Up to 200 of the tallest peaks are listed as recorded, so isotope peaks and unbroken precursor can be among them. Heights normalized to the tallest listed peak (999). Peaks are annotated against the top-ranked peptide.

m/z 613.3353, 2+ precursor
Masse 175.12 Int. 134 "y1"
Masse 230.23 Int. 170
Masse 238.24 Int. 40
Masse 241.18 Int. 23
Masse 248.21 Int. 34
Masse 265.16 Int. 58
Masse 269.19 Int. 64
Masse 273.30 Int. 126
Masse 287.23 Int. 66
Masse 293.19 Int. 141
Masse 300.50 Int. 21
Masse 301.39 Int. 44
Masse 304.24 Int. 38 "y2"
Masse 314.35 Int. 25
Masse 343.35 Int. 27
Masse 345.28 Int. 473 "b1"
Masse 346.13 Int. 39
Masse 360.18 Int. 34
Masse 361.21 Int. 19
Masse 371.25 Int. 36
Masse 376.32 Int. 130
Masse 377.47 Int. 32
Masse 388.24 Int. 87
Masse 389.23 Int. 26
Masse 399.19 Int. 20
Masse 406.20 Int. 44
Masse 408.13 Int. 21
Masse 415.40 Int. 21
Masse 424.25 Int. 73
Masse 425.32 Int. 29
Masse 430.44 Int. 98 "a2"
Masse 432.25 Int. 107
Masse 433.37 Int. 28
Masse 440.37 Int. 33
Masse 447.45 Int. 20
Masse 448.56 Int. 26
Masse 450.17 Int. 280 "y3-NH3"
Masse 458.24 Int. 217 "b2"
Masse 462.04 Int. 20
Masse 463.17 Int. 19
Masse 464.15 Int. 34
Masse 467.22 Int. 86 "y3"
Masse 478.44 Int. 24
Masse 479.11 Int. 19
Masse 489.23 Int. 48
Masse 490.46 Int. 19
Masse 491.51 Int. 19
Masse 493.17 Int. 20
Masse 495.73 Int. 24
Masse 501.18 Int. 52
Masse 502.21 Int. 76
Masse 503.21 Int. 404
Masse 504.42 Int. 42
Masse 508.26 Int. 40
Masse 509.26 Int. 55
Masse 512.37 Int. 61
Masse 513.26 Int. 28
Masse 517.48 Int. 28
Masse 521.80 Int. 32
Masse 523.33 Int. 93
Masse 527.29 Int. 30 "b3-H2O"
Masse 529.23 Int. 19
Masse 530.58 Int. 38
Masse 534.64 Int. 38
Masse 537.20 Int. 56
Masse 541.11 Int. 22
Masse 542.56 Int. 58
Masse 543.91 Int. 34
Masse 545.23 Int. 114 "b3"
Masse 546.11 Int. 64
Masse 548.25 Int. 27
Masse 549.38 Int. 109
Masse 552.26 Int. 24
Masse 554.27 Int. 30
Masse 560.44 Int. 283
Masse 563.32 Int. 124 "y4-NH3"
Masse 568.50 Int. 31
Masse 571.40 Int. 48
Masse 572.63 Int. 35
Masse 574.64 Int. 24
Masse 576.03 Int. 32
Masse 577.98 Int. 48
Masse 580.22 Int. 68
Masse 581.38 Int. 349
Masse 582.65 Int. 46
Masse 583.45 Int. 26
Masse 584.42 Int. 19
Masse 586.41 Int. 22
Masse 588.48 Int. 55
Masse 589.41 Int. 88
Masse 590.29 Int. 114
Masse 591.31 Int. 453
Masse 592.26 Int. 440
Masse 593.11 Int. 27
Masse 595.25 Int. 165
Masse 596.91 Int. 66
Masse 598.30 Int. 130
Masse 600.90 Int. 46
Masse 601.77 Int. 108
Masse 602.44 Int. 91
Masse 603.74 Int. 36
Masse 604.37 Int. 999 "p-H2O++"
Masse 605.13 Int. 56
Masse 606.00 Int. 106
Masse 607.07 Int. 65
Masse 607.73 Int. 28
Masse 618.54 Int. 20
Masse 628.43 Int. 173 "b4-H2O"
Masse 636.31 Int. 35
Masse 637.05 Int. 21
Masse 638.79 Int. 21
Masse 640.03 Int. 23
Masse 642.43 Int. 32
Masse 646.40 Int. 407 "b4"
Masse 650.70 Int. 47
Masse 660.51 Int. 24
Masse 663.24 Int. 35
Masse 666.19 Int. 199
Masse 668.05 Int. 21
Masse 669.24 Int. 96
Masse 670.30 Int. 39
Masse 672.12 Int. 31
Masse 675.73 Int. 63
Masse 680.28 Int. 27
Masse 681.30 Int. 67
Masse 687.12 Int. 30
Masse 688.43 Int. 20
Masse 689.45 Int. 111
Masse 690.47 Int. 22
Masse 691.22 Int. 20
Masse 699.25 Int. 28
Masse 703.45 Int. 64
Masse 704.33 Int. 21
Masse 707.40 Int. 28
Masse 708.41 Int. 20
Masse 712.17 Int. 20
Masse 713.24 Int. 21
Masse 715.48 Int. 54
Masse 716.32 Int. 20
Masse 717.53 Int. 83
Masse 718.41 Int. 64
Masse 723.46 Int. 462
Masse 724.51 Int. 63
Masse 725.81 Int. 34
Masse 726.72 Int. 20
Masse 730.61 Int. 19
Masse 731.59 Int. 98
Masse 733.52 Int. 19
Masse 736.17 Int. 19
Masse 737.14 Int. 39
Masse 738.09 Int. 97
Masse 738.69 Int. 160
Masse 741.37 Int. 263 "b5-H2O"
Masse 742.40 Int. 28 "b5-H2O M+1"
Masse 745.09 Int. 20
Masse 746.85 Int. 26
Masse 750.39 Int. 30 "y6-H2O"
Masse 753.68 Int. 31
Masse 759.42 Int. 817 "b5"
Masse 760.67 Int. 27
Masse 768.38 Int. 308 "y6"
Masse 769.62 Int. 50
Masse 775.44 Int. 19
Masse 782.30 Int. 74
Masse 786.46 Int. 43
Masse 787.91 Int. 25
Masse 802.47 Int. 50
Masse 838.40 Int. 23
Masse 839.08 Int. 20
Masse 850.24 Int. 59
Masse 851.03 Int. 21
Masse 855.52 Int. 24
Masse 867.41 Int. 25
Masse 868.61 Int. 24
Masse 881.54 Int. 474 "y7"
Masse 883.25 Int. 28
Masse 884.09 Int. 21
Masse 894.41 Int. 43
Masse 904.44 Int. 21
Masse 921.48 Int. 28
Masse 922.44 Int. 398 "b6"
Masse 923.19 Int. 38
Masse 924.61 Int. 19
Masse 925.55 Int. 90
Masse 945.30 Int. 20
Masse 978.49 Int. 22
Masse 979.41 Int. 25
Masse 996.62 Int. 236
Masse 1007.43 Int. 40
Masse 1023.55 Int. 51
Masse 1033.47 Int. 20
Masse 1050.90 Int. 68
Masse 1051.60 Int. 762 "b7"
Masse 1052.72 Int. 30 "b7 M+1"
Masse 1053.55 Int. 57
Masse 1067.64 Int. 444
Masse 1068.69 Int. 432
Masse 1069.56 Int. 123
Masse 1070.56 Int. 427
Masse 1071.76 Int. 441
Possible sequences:
- [TMT6plex]-DLSTIYER | 99%
Mods: a TMT 6/10/11-plex tag on the N-terminus | Theoretical neutral mass: 1224.6553 Da | Mass error: +0.6 ppm | Matched intensity: 34% | Backbone bonds with an ion: 7 of 7 | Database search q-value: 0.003 | Protein match: Vacuolar proton pump subunit B (PAPYR_10012, A0ABQ8U8N5) | Location: 287-294 | Organism: Paratrimastix pyriformis | Precursor neutral mass: 1224.656 Da | Residues the ladder does not order: none

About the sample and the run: The specimen is from Paratrimastix pyriformis. Sample details: material: cells; tmt channels: differential centrifugation subcellular fractions (LOPIT). The enzyme used for digestion was trypsin. Data were collected with CID fragmentation on Orbitrap Fusion. Fragment m/z values are accurate only to about 0.5.